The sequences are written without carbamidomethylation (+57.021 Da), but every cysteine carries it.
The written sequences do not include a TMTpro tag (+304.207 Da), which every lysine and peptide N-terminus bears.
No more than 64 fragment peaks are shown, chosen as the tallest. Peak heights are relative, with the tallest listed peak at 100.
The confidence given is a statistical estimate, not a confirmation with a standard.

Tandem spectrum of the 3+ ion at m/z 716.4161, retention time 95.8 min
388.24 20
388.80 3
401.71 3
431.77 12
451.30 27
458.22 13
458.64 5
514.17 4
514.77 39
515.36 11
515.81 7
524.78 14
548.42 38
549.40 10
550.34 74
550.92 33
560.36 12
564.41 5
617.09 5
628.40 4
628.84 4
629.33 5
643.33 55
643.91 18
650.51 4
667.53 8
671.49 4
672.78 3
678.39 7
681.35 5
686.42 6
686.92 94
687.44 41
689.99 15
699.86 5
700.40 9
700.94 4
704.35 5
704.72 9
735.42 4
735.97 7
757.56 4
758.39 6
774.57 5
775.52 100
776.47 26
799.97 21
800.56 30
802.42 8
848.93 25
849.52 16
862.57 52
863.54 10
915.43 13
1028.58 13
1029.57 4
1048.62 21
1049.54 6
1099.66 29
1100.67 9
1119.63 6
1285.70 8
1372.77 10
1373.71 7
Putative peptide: VDPDALIAWSPNLK
Assignment confidence: 99%
Modifications: only the fixed ones; Formula: C87[13C]14H161N19[15N]4O27; Calculated monoisotopic mass: 2146.2283 Da; Explained intensity: 68%; Bonds covered: 9 of 13; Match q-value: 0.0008; Protein's organism: Streptomyces formicae; Measured neutral mass: 2146.226 Da; Order not shown by the fragments: V1-A5
Peaks accounted for:
- 388.24: y4(2+)
- 431.77: y5(2+)
- 451.30: y1
- 458.22: b6(2+)
- 514.77: b7(2+)
- 524.78: y6(2+)
- 550.34: b8(2+)
- 560.36: y7(2+)
- 564.41: y2
- 617.09: y8(2+)
- 643.33: b9(2+)
- 686.92: b10(2+)
- 700.40: y10-17(2+) or y10-18(2+)
- 735.42: b11(2+)
- 775.52: y4
- 776.47: y4+i
- 802.42: b5
- 848.93: b13(2+)
- 862.57: y5
- 863.54: y5+i
- 915.43: b6
- 1028.58: b7
- 1029.57: b7+i
- 1048.62: y6
- 1049.54: y6+i
- 1099.66: b8
- 1100.67: b8+i
- 1119.63: y7
- 1285.70: b9
- 1372.77: b10
- 1373.71: b10+i

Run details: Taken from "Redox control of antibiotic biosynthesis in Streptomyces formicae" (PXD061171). Derived from Streptomyces formicae. Sample details: material: whole-cell biomass; medium: SFM agar; time: 5 days growth. Proteolytic enzyme: trypsin. Instrument: Orbitrap Eclipse (fragmentation by CID). MS2 resolution: low (0.5 m/z tolerance).